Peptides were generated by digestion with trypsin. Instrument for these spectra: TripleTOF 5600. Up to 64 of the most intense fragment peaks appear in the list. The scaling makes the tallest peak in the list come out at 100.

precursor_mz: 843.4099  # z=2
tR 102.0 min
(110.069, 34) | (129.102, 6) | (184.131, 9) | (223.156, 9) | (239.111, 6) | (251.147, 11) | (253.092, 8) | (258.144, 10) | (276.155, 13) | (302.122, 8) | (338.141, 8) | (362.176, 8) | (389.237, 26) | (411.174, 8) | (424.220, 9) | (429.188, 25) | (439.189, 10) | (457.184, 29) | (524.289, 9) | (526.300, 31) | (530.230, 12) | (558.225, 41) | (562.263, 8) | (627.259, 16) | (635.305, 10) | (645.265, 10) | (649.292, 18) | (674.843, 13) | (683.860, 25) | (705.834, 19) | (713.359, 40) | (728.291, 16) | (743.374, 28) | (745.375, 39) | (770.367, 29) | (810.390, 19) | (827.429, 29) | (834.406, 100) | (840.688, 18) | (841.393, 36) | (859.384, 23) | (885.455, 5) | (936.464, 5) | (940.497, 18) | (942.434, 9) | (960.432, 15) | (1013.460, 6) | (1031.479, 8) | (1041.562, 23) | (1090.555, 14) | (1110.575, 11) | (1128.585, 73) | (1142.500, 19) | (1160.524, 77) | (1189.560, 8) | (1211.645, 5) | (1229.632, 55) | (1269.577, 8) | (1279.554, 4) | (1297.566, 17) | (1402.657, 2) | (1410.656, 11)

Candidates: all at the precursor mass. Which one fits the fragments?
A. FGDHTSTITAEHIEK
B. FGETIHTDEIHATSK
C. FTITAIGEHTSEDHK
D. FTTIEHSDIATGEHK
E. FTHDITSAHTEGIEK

Final answer: A, FGDHTSTITAEHIEK. Totals of matched b and y ions: 21 for A, 1 for B, 2 for C, 2 for D and 7 for E.

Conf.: 99%
What each peak is: 110.069: imm(H), 129.102: y1-H2O, 239.111: HT internal, 253.092: DH internal, 258.144: y2-H2O, 276.155: y2, 389.237: y3, 429.188: a4, 439.189: TAEH internal, 457.184: b4, 526.300: y4, 530.230: a5, 558.225: b5, 627.259: b6-H2O, 645.265: b6, 649.292: b12++, 674.843: y12-H2O++, 683.860: y12++, 705.834: b13++, 728.291: b7-H2O, 770.367: b14++, 810.390: y7-NH3, 827.429: y7, 834.406: p-H2O++, 841.393: b8-H2O, 859.384: b8, 940.497: y8, 942.434: b9-H2O, 960.432: b9, 1013.460: b10-H2O, 1031.479: b10, 1041.562: y9, 1110.575: y10-H2O, 1128.585: y10, 1142.500: b11-H2O, 1160.524: b11, 1211.645: y11-H2O, 1229.632: y11, 1269.577: a12, 1279.554: b12-H2O, 1297.566: b12, 1410.656: b13